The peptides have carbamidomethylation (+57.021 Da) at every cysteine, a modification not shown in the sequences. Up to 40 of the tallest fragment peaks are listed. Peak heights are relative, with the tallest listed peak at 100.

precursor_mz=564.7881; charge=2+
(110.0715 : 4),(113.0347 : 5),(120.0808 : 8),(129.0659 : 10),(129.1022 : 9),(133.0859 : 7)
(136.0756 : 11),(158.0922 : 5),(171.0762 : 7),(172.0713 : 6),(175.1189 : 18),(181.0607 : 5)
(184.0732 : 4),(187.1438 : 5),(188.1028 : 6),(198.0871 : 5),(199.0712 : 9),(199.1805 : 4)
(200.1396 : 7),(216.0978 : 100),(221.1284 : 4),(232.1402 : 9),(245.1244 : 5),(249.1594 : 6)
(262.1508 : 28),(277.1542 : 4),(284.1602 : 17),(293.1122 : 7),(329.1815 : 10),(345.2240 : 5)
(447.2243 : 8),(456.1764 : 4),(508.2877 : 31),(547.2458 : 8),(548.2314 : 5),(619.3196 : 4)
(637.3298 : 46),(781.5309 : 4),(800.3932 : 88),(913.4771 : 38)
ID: TNIYEYIGR
Reliability: 0.99
Other contenders: none in contention
Mods: none
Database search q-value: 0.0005
Protein match: Protein involved in DNA repair (A0A0F7SQR5)
Protein positions: 255-263
Protein's organism: Phaffia rhodozyma
Neutral mass: 1127.562 Da
Order taken from the database: T1-N2
What each peak is: [(216.10, "b2"), (800.39, "y6"), (637.33, "y5"), (913.48, "y7"), (508.29, "y4"), (175.12, "y1"), (136.08, "Imm-Y"), (329.18, "b3"), (232.14, "y2"), (199.07, "b2-NH3"), (293.11, "int YE"), (188.10, "a2"), (249.16, "int IY-CO"), (158.09, "y1-NH3"), (345.22, "y3"), (198.09, "b2-H2O"), (277.15, "int IY"), (619.32, "y5-H2O"), (456.18, "int YEY")]

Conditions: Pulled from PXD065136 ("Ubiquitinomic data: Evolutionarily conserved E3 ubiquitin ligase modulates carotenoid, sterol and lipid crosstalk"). The sample was obtained from Phaffia rhodozyma. Sample conditions: strain: CBS 6938; material: cells; time: 12 h culture; extract: K-ε-GG ubiquitin remnant peptide enrichment. Protease used: trypsin. For these measurements the instrument was Q Exactive HF-X and fragmentation was done by HCD.